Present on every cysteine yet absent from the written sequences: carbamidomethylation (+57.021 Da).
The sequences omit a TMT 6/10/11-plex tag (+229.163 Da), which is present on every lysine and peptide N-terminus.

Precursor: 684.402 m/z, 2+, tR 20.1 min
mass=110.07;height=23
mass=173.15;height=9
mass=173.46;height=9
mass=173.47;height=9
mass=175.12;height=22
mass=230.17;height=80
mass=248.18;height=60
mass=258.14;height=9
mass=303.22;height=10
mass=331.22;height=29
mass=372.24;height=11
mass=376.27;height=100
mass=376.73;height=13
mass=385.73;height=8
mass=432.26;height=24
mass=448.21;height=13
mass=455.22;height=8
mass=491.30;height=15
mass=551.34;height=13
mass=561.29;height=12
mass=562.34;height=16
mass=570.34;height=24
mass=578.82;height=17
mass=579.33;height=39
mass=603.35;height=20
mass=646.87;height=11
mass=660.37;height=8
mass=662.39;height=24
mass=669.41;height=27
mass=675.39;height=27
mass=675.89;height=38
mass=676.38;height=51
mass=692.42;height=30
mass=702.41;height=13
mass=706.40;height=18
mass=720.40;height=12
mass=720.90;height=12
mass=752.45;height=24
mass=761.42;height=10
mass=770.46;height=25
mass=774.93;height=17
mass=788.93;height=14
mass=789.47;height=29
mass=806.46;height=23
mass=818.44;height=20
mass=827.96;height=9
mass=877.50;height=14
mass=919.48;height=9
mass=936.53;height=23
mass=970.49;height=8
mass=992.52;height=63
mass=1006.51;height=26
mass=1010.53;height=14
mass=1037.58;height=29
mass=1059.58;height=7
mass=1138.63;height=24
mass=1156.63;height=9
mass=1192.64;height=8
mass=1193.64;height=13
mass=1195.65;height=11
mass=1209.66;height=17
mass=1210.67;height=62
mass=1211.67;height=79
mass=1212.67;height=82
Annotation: 376.27 (y1+ +K); 491.30 (y2+ +D); 562.34 (y3+ +A); 676.38 (y4+ +N); 789.47 (y5+ +L); 936.53 (y6+ +F); 1037.58 (y7+ +T); 331.22 (b1+ +T); 432.26 (b2+ +T); 579.33 (b3+ +F); 692.42 (b4+ +L); 806.46 (b5+ +N); 877.50 (b6+ +A); 992.52 (b7+ +D); 303.22 (a1+); 551.34 (a3+); 675.39 (precursor-H2O++); 675.89 (precursor-NH3++); 230.17 (whole tag)
ID: TTFLNADK
How sure: 0.99
Modified residues: only the fixed ones; Monoisotopic mass: 1366.7862 Da; Matched intensity: 43%; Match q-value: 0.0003; Protein's organism: Chaetomium thermophilum; Order taken from the database: none

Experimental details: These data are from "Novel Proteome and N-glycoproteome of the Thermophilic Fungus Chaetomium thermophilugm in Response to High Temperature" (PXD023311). The sample comes from Thermochaetoides thermophila. Sample details: strain: CGMCC 3.17990; material: mycelium; medium: CCM medium; time: 3 days growth; temperature: 30, 50 and 55 °C mixed in one TMT set; fraction: 11. Proteolytic enzyme: trypsin. The measurements used Q Exactive Plus as the mass spectrometer and HCD for fragmentation.